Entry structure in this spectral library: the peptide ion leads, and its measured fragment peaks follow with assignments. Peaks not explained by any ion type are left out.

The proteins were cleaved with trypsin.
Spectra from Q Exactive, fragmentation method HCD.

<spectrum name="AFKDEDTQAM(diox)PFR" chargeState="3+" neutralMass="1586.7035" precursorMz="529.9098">
<m_z>101.072 102.056 120.081 175.119 191.118 210.124 219.113 322.187 402.215 404.182 419.241 582.273 653.308 706.305 764.335 781.360</m_z>
<intensity>380 254 999 441 376 162 96 103 198 50 677 353 595 109 85 106</intensity>
<ann>"imm Q" "imm E" "imm F" "y1" "a2" "y3++" "b2" "y2" "y3-NH3" "b7++" "y3" "y4" "y5" "b6" "y6-NH3" "y6"</ann>
</spectrum>
ID confidence: 90%

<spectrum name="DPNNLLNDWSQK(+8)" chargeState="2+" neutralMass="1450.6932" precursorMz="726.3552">
<m_z>101.072 137.117 155.128 159.092 185.093 195.077 213.088 370.217 441.173 554.255 556.299 785.364 898.444</m_z>
<intensity>180 999 847 188 492 158 165 284 167 255 244 261 618</intensity>
<ann>"imm Q" "y1-H2O" "y1" "imm W" "a2" "b2-H2O" "b2" "y3" "b4" "b5" "y4" "y6" "y7"</ann>
</spectrum>
ID confidence: 99%

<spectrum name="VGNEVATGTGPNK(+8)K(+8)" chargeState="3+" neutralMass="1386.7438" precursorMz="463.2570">
<m_z>102.056 129.102 137.117 155.127 157.097 212.103 216.098 230.114 301.115 400.183 445.257 502.330 559.360 644.848 717.427 818.472 871.493 889.511</m_z>
<intensity>304 345 999 652 392 148 180 173 378 80 116 171 248 79 404 428 138 626</intensity>
<ann>"imm E" "a2" "y1-H2O" "y1" "b2" "internal-ATG-H2O" "internal-GTG" "internal-ATG" "internal-GNE" "b4" "y9++" "y4" "y5" "y13++" "y7" "y8" "y9-H2O" "y9"</ann>
</spectrum>
ID confidence: 99%

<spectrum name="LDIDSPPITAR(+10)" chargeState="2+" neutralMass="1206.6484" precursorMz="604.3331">
<m_z>185.128 201.124 229.119 298.139 316.150 332.705 342.202 567.351 664.403 751.432 866.463 979.537 1094.562</m_z>
<intensity>198 503 758 59 89 377 57 415 999 747 750 195 73</intensity>
<ann>"y1" "a2" "b2" "internal-IDS-H2O" "internal-IDS" "y6++" "b3" "y5" "y6" "y7" "y8" "y9" "y10"</ann>
</spectrum>
ID confidence: 99%